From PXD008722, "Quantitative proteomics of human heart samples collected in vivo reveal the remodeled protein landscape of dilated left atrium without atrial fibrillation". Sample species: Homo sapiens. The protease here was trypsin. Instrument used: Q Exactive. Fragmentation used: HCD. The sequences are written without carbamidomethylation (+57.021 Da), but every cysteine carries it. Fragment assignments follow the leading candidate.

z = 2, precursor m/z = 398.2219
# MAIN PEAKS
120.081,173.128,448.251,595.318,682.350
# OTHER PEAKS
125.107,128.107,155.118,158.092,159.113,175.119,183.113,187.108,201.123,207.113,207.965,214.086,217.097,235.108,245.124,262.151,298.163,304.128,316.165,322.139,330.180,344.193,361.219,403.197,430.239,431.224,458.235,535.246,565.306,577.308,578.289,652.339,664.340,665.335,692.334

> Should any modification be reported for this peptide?
No modifications to list.

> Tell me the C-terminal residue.
Arginine, symbol R.

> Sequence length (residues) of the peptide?
The peptide has 7 residues.

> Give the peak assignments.
y1 +R 175.119; y2 +S 262.151; y3 +V 361.219; y4 +S 448.251; y5 +F 595.318; y5^2 298.163; y6 +S 682.350; b2 +LS 201.123; y1-17 158.092; y2-17 245.124; y3-17 344.193; y4-18 430.239; y4-17 431.224; y5-18 577.308; y5-17 578.289; y6-18 664.340; b2-18 183.113; b3-18 330.180; a2 173.128; int SV-28 159.113; int SV 187.108; int SF-28 207.113; int SF-18 217.097; int SF 235.108; int SFS-18 304.128; int SFS 322.139; immonium F 120.081

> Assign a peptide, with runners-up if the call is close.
{"LSFSVSR": "99%"}

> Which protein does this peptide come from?
Large ribosomal subunit protein mL43 (MRPL43, Q8N983), residues 29 to 35.

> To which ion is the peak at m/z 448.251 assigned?
Assignment for m/z 448.251: y4, i.e. the last 4 residues (SVSR), charge 1+.

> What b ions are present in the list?
b2.